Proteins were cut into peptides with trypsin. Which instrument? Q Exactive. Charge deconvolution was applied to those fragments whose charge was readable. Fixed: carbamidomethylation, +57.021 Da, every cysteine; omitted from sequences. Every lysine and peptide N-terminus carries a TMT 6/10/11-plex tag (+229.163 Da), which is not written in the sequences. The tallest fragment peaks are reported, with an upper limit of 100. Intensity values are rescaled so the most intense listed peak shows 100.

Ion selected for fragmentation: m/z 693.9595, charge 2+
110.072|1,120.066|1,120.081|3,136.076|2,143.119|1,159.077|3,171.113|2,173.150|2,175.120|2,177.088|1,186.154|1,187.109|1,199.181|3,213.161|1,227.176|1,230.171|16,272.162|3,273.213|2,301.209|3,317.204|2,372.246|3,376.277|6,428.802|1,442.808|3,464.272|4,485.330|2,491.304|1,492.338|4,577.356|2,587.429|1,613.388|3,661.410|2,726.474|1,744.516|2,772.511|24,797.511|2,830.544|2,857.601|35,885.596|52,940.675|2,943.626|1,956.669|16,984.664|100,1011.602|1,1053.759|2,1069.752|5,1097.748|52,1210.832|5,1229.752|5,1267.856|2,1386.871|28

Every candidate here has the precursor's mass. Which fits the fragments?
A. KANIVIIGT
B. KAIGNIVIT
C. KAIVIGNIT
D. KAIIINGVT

The peptide is KANIVIIGT (A).

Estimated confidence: very high, 99%
Ions assigned:
mz,ion
120.07,y1
177.09,y2
587.43,b1
772.51,b3
885.60,b4
984.66,b5
1097.75,b6
1210.83,b7
1267.86,b8
159.08,y2-H2O
272.16,y3-H2O
744.52,a3
857.60,a4
956.67,a5
1069.75,a6
143.12,int. IG-CO
171.11,int. IG
199.18,int. II-CO
213.16,int. IV
227.18,int. II
230.17,cleaved tag